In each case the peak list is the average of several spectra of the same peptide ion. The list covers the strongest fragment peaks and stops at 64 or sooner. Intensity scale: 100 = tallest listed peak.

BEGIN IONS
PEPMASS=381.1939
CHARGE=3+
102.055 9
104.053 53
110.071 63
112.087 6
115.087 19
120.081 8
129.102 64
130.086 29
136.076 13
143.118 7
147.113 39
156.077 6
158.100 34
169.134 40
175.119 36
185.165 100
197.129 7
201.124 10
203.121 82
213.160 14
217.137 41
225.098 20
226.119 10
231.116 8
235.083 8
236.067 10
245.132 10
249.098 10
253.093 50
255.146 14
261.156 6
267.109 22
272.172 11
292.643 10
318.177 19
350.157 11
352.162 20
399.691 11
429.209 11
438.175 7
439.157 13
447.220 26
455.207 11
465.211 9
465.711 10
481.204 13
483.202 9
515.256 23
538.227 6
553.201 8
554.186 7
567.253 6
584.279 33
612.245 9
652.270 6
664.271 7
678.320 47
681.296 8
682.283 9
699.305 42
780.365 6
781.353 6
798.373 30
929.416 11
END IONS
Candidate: VIMVDHEGNK
Match confidence: confident, 99%
Calculated monoisotopic mass: 1140.5597 Da; Order not shown by the fragments: V1-I2
Peak annotations:
147.113,y1
261.156,y2
318.177,y3
447.220,y4
584.279,y5
292.643,y5²⁺
699.305,y6
350.157,y6²⁺
798.373,y7
399.691,y7²⁺
929.416,y8
465.211,y8²⁺
213.160,b2
129.102,y1-H2O
130.086,y1-NH3
429.209,y4-H2O
567.253,y5-NH3
681.296,y6-H2O
682.283,y6-NH3
780.365,y7-H2O
781.353,y7-NH3
185.165,a2
203.121,MV-CO internal
217.137,IM-CO internal
225.098,DH-CO internal
231.116,MV internal
245.132,IM internal
249.098,HE-H2O internal
253.093,DH internal
267.109,HE internal
352.162,VDH internal
438.175,HEGN internal
439.157,DHEG internal
481.204,VDHE internal
483.202,MVDH internal
102.055,immonium E
104.053,immonium M
110.071,immonium H
465.711,y8²⁺ iso1

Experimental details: Sample: Escherichia coli. Fragmentation = HCD.